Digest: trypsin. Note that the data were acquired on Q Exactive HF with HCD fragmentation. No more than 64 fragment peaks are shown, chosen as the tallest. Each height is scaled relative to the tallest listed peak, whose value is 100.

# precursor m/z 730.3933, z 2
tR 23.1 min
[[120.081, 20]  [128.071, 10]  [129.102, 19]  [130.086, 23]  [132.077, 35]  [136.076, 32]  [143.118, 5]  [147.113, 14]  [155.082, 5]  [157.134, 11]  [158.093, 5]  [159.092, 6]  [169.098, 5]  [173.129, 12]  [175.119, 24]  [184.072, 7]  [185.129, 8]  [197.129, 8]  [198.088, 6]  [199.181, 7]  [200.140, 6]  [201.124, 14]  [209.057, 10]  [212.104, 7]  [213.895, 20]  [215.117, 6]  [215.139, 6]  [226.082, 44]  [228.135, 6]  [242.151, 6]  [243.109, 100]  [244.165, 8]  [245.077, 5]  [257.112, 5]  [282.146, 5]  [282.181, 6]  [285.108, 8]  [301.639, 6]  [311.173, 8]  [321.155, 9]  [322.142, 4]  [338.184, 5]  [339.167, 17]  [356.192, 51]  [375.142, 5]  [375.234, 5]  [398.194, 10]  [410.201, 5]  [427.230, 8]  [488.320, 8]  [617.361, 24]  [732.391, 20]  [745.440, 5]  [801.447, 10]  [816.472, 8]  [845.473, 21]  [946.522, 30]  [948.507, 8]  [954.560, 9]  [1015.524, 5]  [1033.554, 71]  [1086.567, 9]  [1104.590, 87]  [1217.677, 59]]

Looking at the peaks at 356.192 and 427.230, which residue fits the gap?
gap=71.038; residue=alanine (A); residue mass=71.037

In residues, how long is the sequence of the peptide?
Its length is 13 residues.

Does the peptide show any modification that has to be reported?
The answer is no.

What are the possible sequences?
NQLASTLDELTVR
ID confidence: almost certain, 99%

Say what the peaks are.
157.134	LA-CO internal
158.093	y1-NH3
173.129	TV-CO internal
175.119	y1
185.129	LA internal
197.129	TL-H2O internal
201.124	TV internal
215.117	a2
215.139	TL internal
226.082	b2-NH3
242.151	QL internal
243.109	b2
245.077	DE internal
338.184	b3-H2O
339.167	b3-NH3
356.192	b3
375.234	y3
410.201	b4-NH3
427.230	b4
488.320	y4
617.361	y5
732.391	y6
845.473	y7
946.522	y8
1033.554	y9
1104.590	y10
1217.677	y11

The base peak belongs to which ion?
m/z 243.109 corresponds to b2, i.e. the first 2 residues (NQ), charge 1+.

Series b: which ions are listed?
b2, b3 and b4.

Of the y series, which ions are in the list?
y1, y3, y4, y5, y6, y7, y8, y9, y10 and y11.

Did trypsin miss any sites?
None.